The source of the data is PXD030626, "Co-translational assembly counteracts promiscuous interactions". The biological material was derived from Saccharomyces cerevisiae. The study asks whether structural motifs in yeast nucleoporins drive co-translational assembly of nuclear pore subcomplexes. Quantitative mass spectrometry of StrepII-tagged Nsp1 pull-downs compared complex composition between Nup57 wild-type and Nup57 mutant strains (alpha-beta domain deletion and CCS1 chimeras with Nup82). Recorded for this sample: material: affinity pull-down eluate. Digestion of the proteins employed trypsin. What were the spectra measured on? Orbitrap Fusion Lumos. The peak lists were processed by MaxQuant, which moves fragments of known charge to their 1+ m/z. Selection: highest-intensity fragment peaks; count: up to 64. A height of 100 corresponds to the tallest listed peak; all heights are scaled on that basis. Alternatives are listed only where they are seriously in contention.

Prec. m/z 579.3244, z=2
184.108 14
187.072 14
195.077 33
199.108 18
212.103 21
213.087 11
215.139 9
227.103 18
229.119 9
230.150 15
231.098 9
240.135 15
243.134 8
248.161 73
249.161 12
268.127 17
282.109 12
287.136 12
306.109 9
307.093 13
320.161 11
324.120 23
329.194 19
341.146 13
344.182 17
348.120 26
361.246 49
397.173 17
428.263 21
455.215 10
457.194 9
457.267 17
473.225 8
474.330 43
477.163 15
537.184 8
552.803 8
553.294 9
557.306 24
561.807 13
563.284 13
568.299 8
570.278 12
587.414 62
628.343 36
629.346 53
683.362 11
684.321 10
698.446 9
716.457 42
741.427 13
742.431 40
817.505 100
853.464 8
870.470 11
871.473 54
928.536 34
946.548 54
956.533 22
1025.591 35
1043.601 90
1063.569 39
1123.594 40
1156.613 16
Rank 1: NPETEIIITK
Reliability: secure
Chemical formula: C51H88N12O18 | Theoretical neutral mass: 1156.6340 Da | Precursor error: +0.3 ppm | Matched intensity: 57% | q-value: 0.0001 | From protein: Eukaryotic translation initiation factor 5 (TIF5, P38431) | Location: 104-113 | Neutral mass: 1156.634 Da | Order taken from the database: T9-K10
Annotated peaks:
184.108 14 a2
187.072 14 unassigned
195.077 33 b2-NH3
199.108 18 int PE-CO
212.103 21 b2
213.087 11 int ET-H2O
215.139 9 int IT
227.103 18 int PE
229.119 9 unassigned
230.150 15 y2-H2O
231.098 9 int ET
240.135 15 unassigned
243.134 8 int EI
248.161 73 y2
249.161 12 unassigned
268.127 17 unassigned
282.109 12 unassigned
287.136 12 unassigned
306.109 9 unassigned
307.093 13 unassigned
320.161 11 unassigned
324.120 23 b3-NH3
329.194 19 unassigned
341.146 13 b3
344.182 17 int TEI
348.120 26 unassigned
361.246 49 y3
397.173 17 unassigned
428.263 21 unassigned
455.215 10 unassigned
457.194 9 int PETE
457.267 17 int TEII
473.225 8 int ETEI
474.330 43 y4
477.163 15 unassigned
537.184 8 unassigned
552.803 8 unassigned
553.294 9 unassigned
557.306 24 unassigned
561.807 13 unassigned
563.284 13 unassigned
568.299 8 unassigned
570.278 12 int PETEI
587.414 62 y5
628.343 36 unassigned
629.346 53 unassigned
683.362 11 int PETEII
684.321 10 b6
698.446 9 y6-H2O
716.457 42 y6
741.427 13 unassigned
742.431 40 unassigned
817.505 100 y7
853.464 8 unassigned
870.470 11 unassigned
871.473 54 unassigned
928.536 34 y8-H2O
946.548 54 y8
956.533 22 unassigned
1025.591 35 y9-H2O
1043.601 90 y9
1063.569 39 unassigned
1123.594 40 unassigned
1156.613 16 unassigned